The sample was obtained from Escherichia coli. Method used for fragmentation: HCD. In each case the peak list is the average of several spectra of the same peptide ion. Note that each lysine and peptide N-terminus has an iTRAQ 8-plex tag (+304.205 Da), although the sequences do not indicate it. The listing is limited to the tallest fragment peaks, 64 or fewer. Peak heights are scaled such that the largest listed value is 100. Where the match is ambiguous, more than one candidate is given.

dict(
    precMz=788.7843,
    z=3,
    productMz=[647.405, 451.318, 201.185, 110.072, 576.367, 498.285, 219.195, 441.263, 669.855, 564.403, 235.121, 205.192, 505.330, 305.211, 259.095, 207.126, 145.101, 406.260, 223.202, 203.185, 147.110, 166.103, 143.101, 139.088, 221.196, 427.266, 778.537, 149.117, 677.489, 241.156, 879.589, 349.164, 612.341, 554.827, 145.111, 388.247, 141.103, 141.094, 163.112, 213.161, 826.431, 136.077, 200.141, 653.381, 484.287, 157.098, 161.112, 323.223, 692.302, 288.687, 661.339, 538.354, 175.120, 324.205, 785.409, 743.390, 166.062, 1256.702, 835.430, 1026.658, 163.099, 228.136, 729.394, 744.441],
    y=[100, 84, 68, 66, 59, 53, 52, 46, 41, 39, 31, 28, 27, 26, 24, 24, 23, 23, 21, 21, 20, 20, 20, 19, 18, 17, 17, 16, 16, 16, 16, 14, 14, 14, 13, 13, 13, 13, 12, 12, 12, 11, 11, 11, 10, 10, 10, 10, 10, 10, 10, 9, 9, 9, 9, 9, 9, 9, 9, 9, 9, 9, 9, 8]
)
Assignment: TVAAPHNLDDFTTLLK - 0.99
Chemical formula: C93[13C]14H174N26[15N]2O31; Monoisotopic mass: 2363.3310 Da; Backbone bonds with an ion: 14 of 15; Protein's organism: Escherichia coli; Order not fixed by the main ion series: P5-H6
Peak annotations:
647.405  b4
451.318  y1
110.072  imm. H
576.367  b3
498.285  b7^2
441.263  b6^2
669.855  b10^2
564.403  y2
235.121  internal PH
505.330  b2
305.211  whole tag
207.126  internal PH-CO
406.260  b1
778.537  y4
677.489  y3
879.589  y5
349.164  internal PHN
612.341  b9^2
554.827  b8^2
200.141  internal NL-CO
692.302  internal PHNLDD
661.339  b10-NH3^2
743.390  b11^2
1256.702  y8
835.430  b13-H2O^2
1026.658  y6
228.136  internal NL